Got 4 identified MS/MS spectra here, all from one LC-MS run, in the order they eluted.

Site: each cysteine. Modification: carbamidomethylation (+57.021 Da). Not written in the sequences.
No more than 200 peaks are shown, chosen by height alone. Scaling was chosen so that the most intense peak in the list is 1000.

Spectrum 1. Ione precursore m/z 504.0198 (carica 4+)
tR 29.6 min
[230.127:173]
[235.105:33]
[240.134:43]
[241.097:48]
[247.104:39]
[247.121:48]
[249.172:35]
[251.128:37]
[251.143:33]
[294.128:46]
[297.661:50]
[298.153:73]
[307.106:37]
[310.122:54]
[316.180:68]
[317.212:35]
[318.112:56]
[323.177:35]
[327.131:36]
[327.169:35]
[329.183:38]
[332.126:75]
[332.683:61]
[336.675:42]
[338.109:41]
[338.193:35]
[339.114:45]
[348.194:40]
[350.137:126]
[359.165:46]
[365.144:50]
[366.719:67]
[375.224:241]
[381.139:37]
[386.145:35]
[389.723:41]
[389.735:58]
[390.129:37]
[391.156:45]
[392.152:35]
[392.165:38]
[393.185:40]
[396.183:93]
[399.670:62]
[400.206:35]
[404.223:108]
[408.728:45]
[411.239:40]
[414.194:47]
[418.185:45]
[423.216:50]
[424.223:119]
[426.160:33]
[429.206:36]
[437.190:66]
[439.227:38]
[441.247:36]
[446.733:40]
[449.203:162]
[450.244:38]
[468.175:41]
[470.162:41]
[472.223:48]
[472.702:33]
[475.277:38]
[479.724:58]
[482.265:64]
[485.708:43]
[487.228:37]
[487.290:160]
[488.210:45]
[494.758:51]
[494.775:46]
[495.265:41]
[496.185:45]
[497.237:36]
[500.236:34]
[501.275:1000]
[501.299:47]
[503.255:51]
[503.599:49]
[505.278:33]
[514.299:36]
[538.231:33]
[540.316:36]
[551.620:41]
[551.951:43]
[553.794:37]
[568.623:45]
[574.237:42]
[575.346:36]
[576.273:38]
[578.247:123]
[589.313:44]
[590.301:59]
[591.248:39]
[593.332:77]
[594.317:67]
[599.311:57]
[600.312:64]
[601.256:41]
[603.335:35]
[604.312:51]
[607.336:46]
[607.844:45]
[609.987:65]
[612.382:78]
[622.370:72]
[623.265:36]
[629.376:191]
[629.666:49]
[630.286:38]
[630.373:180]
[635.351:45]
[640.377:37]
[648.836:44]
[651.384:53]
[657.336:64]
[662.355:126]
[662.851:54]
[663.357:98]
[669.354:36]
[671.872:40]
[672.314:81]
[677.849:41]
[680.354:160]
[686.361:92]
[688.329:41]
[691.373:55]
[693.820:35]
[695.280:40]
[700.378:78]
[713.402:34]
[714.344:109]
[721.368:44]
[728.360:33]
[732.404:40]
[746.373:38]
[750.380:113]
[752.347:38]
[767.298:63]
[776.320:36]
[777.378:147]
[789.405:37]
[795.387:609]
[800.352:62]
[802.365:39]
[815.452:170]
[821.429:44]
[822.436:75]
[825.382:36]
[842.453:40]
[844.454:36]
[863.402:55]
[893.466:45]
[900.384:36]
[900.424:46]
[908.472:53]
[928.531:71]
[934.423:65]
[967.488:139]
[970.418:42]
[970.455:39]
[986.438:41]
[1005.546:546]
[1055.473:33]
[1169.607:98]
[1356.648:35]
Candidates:
#1 WANDKGKADVLWKPGATR: 90%
PTMs: none; Chemical formula: C91H141N27O25; Protein match: Corrinoid adenosyltransferase (B7Z12_13525, A0A258D1V5); Location: 175-192; Precursor neutral mass: 2012.050 Da; Residues whose order the peaks leave open: W1-G6, A8-D9, G15-R18
Identified fragments: a2 at 230.13 | y5^2+ at 251.14 | b11^3+ at 400.21 | y4 at 404.22 | internal ANDK at 429.21 | b4-17 at 470.16 | y5 at 501.28 | y9^2+ at 514.30 | y11^2+ at 607.34 | y11^2+ M+1 at 607.84 | y6 at 629.38 | b6 at 672.31 | y13-17^2+ at 691.37 | y7 at 815.45 | y8 at 928.53

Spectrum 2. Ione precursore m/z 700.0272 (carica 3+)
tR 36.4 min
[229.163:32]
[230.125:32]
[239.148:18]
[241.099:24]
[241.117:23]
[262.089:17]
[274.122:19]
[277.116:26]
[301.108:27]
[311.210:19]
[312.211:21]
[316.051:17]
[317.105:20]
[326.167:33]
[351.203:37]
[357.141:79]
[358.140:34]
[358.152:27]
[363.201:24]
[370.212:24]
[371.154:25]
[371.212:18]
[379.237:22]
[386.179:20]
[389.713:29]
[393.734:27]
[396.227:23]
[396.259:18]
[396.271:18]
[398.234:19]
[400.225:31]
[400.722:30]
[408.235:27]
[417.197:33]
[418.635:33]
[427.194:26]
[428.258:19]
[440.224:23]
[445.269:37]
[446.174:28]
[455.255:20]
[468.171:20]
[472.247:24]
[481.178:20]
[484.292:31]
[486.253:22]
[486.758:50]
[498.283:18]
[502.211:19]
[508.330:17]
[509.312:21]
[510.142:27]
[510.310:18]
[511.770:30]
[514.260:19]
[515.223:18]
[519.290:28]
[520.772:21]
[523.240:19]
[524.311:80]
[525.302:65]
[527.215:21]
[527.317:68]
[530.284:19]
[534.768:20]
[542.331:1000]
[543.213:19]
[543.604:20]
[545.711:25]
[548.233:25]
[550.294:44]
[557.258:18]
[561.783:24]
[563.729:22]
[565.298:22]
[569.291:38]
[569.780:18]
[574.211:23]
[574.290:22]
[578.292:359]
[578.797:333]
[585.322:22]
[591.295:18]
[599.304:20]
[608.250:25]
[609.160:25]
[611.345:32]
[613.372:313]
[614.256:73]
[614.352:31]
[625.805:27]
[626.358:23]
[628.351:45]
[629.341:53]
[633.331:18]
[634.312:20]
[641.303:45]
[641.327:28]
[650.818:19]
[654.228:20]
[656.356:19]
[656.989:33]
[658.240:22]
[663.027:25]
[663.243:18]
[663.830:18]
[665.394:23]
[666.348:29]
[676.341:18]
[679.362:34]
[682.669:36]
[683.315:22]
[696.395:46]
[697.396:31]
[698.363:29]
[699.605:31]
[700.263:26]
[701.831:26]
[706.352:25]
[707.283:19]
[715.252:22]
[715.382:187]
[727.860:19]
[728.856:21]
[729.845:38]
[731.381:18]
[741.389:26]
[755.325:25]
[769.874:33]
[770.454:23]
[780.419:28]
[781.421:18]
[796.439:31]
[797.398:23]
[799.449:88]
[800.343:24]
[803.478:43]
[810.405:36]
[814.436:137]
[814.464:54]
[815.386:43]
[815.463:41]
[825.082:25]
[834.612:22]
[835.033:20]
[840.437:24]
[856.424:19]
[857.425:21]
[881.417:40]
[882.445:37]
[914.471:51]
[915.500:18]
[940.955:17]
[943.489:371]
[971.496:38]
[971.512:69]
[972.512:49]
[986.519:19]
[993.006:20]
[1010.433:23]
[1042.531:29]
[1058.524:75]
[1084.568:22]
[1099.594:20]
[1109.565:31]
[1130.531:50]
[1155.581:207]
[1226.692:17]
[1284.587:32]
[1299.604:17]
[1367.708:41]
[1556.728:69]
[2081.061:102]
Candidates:
#1 MKGPLTSVEPSGDWAPGLQK: 99%
PTMs: none; Chemical formula: C93H148N24O29S; Protein match: GntR family transcriptional regulator (CCNA_00928, A0A0H3C4Y8); Location: 1-20; Precursor neutral mass: 2097.060 Da; Residues whose order the peaks leave open: M1-T6, G17-K20
Identified fragments: internal PSGD at 357.14 | internal EPSG at 371.15 | internal KGPL at 396.26 | y7^2+ at 400.23 | y7^2+ M+1 at 400.72 | internal TSVE at 417.20 | y4 at 445.27 | b9^2+ at 472.25 | y9^2+ at 486.25 | b10-18^2+ at 511.77 | b10^2+ at 520.77 | y5-17 at 525.30 | y5 at 542.33 | y11-18^2+ at 569.29 | y11-17^2+ at 569.78 | y11^2+ at 578.29 | y11^2+ M+1 at 578.80 | y6 at 613.37 | internal PSGDWA at 614.26 | b6 at 628.35 | y12-17^2+ at 634.31 | b13-18^2+ at 641.30 | b7-17 at 698.36 | b7 at 715.38 | b15-18^2+ at 769.87 | b8-18 at 796.44 | y7 at 799.45 | b8 at 814.44 | y17-18^2+ at 882.45 | y8 at 914.47 | a9 at 915.50 | b9 at 943.49 | y9 at 971.50 | y10 at 1058.52 | b11-18 at 1109.57 | y11 at 1155.58 | b13 at 1299.60 | b15 at 1556.73

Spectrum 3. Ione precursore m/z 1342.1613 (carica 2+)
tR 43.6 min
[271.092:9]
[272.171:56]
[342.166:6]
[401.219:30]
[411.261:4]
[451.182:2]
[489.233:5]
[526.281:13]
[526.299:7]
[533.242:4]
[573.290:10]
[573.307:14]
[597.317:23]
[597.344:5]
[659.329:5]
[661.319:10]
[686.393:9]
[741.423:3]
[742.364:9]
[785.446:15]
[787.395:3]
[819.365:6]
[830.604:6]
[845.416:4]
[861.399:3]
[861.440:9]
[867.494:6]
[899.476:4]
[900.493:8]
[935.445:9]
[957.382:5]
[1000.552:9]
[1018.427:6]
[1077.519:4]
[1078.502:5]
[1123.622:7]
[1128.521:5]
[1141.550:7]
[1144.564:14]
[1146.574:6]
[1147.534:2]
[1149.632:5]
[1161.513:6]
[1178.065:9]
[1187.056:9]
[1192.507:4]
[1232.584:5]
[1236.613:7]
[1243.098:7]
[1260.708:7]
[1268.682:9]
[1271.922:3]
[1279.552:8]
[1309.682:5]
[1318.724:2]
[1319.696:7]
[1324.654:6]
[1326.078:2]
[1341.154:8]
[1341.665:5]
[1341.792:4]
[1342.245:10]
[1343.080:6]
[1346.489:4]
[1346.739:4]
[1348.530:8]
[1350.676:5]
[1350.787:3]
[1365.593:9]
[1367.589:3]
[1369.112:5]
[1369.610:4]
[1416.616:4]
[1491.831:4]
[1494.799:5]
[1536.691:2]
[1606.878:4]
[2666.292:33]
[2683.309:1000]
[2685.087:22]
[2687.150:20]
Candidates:
#1 TPIVDAYTTDDSSGLFTNVITAEPR: 90%
PTMs: none; Chemical formula: C117H183N29O43; Protein match: TonB-dependent receptor (CCNA_03263, A0A0H3CCQ2); Location: 903-927; Precursor neutral mass: 2682.308 Da; Residues whose order the peaks leave open: T1-P2, I3-V4, Y7-T8, T9-D10, D11-S12, S13-G14, T21-A22, P24-R25
Identified fragments: y2 at 272.17 | y3 at 401.22 | b4 at 411.26 | b5 at 526.28 | y5 at 573.31 | b6 at 597.32 | y6 at 686.39 | b7-18 at 742.36 | y7 at 785.45 | b8 at 861.44 | y8 at 899.48 | y9 at 1000.55 | b10 at 1077.52 | y21-17^2+ at 1128.52 | y22-17^2+ at 1178.07 | y23^2+ at 1243.10 | y11 at 1260.71 | b12 at 1279.55 | b15 at 1536.69 | p at 2683.31

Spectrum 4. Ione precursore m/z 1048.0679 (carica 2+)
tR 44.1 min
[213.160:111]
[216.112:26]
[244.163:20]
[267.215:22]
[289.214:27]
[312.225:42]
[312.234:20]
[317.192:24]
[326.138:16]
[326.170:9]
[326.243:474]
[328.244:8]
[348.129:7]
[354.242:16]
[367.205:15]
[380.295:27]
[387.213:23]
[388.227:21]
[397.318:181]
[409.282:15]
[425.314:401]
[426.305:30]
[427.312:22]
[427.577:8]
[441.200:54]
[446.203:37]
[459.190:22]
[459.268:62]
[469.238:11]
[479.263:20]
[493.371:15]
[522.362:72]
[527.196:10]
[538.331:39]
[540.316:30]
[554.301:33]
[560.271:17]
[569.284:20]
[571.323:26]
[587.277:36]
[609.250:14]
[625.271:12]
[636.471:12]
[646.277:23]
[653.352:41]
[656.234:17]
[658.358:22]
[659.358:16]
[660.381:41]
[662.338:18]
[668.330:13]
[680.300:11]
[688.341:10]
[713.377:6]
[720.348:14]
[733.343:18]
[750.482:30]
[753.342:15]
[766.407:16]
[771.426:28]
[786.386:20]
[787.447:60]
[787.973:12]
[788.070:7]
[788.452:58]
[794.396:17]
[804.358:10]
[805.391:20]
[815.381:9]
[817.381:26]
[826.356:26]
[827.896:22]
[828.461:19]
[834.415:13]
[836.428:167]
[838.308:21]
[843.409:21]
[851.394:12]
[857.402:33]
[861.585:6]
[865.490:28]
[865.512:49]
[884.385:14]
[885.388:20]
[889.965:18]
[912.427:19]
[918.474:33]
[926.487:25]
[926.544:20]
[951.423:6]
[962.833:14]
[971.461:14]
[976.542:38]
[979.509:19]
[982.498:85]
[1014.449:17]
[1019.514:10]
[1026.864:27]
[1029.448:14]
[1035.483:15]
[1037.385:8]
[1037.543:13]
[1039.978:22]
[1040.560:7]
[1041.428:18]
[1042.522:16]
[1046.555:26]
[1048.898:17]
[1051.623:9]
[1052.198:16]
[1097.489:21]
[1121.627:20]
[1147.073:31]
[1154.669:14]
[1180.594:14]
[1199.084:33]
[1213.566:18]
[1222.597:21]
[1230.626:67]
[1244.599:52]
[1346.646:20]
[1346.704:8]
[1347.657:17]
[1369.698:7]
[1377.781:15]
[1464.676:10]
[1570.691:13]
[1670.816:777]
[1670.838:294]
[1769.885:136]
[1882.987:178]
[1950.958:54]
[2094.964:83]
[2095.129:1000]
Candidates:
#1 LVLVPIDDPSAGMGASLAAAAR: 99%
PTMs: none; Chemical formula: C91H155N25O29S; Protein match: Molybdopterin-guanine dinucleotide biosynthesis protein A (CCNA_00019, A0A0H3C2J2); Location: 79-100; Precursor neutral mass: 2094.121 Da; Residues whose order the peaks leave open: L1-V2, I6-D7, P9-G12, G14-L17, A20-R22
Identified fragments: b2 at 213.16 | internal VLV at 312.23 | y3 at 317.19 | internal PID at 326.17 | b3 at 326.24 | y4 at 388.23 | a4 at 397.32 | internal VLVP at 409.28 | b4 at 425.31 | internal PIDD at 441.20 | y5 at 459.27 | b5 at 522.36 | b7 at 750.48 | y9 at 787.45 | y9 M+1 at 788.45 | b8 at 865.51 | y10 at 918.47 | y21-18^2+ at 982.50 | y14 at 1230.63 | y18 at 1670.82 | y19 at 1769.89 | y20 at 1882.99 | p at 2095.13

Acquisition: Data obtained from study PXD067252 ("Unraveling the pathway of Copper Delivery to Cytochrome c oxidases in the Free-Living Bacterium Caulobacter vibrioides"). The sample is from Caulobacter vibrioides NA1000. Recorded for this sample: strain: NA1000; material: whole cells. Protease: trypsin. Instrument used: timsTOF Pro.